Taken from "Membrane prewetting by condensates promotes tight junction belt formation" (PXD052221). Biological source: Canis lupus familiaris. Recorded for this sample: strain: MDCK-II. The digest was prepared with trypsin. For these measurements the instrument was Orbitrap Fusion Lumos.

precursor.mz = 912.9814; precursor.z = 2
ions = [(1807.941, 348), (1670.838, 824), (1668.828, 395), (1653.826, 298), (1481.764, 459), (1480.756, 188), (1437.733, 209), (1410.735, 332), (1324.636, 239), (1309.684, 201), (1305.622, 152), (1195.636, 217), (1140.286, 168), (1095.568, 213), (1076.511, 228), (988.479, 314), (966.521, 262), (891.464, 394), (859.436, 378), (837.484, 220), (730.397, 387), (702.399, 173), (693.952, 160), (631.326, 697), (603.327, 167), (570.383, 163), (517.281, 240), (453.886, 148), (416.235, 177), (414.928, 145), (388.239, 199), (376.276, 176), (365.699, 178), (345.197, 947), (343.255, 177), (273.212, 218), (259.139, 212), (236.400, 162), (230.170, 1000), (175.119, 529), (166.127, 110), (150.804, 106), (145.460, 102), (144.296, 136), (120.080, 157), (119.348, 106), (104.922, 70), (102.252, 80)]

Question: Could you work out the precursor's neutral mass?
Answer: (m/z − 1.00728) × 2 = 1823.948 Da.

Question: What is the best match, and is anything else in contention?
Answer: (+229.16)-DATNVEESFTILTR
Reliability: very strong

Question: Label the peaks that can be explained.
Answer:
120.080  F immonium
175.119  y1
230.170  intact tag
259.139  y2-NH3
345.197  b1
388.239  a2
416.235  b2
517.281  b3
603.327  a4
631.326  b4
702.399  a5
730.397  b5
837.484  y7
859.436  b6
966.521  y8
988.479  b7
1095.568  y9
1305.622  b10-H2O
1480.756  y13

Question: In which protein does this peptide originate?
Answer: RAB39A, member RAS oncogene family (A0A8C0SFT5), residues 328 to 341; it is shared, with other genes numbering 1.

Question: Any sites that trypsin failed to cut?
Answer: Missed sites: 0.

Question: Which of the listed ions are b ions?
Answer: b1, b2, b3, b4, b5, b6 and b7.